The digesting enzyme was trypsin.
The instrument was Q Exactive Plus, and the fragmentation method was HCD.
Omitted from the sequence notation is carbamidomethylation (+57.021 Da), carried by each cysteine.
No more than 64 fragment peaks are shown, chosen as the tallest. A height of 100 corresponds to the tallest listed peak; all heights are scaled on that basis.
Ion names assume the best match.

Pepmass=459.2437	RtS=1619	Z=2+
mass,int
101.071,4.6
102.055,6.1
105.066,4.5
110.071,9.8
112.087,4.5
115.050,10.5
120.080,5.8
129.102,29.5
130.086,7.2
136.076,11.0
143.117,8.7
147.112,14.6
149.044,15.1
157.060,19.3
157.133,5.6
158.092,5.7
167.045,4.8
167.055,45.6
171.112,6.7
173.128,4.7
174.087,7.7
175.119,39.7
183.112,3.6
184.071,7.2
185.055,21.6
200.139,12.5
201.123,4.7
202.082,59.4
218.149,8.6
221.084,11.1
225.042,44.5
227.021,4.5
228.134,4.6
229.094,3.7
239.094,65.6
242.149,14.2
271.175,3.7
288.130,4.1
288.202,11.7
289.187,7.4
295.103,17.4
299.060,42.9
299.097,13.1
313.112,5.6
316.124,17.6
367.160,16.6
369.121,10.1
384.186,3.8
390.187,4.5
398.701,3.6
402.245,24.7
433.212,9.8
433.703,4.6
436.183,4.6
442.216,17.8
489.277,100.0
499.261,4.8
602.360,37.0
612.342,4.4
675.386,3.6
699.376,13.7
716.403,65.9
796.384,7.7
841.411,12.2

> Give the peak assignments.
mz,ion
175.119,y1
288.202,y2
402.245,y3
489.277,y4
602.360,y5
716.403,y6
202.082,b2
316.124,b3
158.092,y1-NH3
271.175,y2-NH3
699.376,y6-NH3
184.071,b2-H2O
185.055,b2-NH3
299.097,b3-NH3
174.087,a2
288.130,a3
173.128,int LS-CO
183.112,int LS-H2O
200.139,int NL-CO
201.123,int LS
228.134,int NL
229.094,int NN
112.087,R-NH3 immonium

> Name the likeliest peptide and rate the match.
SNNLSNLR, probability 99%

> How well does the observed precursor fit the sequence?
Calculated m/z 459.2436 implies an error of +0.2 ppm.

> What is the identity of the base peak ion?
The ion observed at m/z 489.277 is y4. It represents the last 4 residues (SNLR), charge 1+.